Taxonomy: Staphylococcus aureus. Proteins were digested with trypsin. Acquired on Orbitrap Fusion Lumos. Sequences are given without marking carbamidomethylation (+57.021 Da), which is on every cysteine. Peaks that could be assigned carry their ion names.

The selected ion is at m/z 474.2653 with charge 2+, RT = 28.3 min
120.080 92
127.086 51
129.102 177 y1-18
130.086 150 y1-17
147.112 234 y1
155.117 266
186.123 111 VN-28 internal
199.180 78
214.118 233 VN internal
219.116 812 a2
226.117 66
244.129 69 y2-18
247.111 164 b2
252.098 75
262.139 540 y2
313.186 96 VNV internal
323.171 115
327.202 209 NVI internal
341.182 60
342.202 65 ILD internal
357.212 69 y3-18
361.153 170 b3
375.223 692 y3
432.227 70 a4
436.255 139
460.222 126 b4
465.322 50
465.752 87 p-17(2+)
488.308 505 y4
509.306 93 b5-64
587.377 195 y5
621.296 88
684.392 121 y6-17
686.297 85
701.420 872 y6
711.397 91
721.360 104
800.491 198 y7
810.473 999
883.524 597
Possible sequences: {"M[+15.9949]VNVILDK": "very strong, 99%"}
Calculated monoisotopic mass: 946.5158 Da
Error: +0.3 ppm
Explained intensity: 67%
Precursor neutral mass: 946.516 Da